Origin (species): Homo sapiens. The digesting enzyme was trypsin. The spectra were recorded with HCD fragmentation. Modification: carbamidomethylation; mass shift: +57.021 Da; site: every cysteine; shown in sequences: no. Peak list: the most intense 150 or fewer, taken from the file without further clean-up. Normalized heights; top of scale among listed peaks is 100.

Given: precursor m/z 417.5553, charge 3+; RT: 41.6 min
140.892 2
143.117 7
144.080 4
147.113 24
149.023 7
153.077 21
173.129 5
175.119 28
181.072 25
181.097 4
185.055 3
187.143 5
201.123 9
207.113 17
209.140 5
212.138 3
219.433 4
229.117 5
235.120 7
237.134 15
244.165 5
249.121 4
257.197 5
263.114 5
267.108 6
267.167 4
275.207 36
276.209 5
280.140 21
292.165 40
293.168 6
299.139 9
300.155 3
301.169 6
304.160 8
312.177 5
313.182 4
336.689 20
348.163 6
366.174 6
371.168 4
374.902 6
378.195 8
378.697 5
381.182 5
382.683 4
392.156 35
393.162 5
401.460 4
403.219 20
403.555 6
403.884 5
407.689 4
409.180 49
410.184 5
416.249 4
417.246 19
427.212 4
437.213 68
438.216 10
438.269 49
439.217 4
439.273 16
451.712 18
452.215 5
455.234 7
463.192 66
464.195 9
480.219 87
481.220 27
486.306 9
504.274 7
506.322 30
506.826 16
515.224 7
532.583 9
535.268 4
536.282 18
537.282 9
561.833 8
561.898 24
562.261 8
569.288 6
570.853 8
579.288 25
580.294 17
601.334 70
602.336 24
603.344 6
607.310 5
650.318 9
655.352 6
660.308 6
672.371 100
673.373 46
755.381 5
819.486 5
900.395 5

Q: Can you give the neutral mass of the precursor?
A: Take the m/z, subtract 1.00728, multiply what remains by 3, and you get 1249.644 Da.

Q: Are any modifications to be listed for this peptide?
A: Yes, specifically carbamylation on the N-terminus.

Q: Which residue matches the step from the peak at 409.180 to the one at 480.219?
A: Spacing 71.039 -> alanine (A), residue mass 71.037.

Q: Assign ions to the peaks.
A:
y(1) 147.11
y(2) 275.21
y(3) 438.27
y(4) 601.33
y(4)++ 301.17
y(5) 672.37
y(5)++ 336.69
b(1) 181.07
b(2) 280.14
b(3) 409.18
b(4) 480.22
b(5) 579.29
b(6) 650.32
y(2)-H2O 257.20
a(1) 153.08
VE-CO internal 201.12
VE internal 229.12
YK internal 292.17
VEA internal 300.16
y(2) isotope 276.21
YK internal isotope 293.17
b(3) isotope 410.18
y(3) isotope 439.27
b(4) isotope 481.22
b(5) isotope 580.29
y(4) isotope 602.34
y(4) 2nd isotope 603.34
y(5) isotope 673.37

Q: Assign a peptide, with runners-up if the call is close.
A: [Carbamyl]-HVEAVAYYKK - 0.99

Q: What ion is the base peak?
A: m/z 672.371 is y(5): the last 5 residues (AYYKK), charge 1+.